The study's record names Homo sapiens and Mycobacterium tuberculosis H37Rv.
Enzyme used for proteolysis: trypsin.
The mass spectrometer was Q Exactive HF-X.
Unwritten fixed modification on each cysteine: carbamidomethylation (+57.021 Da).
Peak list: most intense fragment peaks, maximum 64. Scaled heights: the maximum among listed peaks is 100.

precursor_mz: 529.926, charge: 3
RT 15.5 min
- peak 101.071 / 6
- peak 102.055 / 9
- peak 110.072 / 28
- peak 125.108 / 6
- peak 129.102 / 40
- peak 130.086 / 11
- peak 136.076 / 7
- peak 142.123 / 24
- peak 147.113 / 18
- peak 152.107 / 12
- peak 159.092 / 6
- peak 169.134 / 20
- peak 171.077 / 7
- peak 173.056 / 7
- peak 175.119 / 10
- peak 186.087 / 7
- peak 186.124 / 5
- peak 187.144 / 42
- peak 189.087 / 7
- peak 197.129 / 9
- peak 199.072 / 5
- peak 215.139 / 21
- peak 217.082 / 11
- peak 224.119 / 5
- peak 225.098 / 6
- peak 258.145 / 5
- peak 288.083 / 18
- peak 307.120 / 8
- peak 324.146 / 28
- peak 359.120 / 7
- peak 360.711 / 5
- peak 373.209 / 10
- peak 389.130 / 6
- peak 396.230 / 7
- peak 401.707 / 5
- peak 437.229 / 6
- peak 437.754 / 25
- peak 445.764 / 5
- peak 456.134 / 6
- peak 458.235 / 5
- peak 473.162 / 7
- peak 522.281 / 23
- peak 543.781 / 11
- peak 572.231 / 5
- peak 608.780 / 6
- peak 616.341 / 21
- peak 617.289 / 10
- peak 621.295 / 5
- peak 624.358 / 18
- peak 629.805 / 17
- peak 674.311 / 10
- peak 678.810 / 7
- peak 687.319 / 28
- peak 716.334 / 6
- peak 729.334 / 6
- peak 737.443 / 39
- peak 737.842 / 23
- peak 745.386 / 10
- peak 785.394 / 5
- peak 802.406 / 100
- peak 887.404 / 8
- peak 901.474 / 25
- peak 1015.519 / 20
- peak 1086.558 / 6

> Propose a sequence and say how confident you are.
- LTDGDANVGESRPEK	99%

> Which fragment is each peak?
102.06 [E immonium]; 129.10 [y1-H2O]; 130.09 [y1-NH3]; 147.11 [y1]; 173.06 [int. DG]; 186.09 [int. AN]; 187.14 [a2]; 189.09 [int. TD-CO]; 197.13 [b2-H2O]; 199.07 [int. TD-H2O]; 215.14 [b2]; 217.08 [int. TD]; 258.15 [y2-H2O]; 288.08 [int. DGD]; 359.12 [int. DGDA]; 373.21 [y3]; 389.13 [int. TDGD]; 401.71 [y7++]; 543.78 [y10++]; 616.34 [y5]; 621.30 [y12-NH3++]; 629.81 [y12++]; 678.81 [y13-NH3++]; 687.32 [y13++]; 729.33 [y14-NH3++]; 737.84 [y14++]; 745.39 [y6]; 802.41 [y7]; 901.47 [y8]; 1015.52 [y9]; 1086.56 [y10]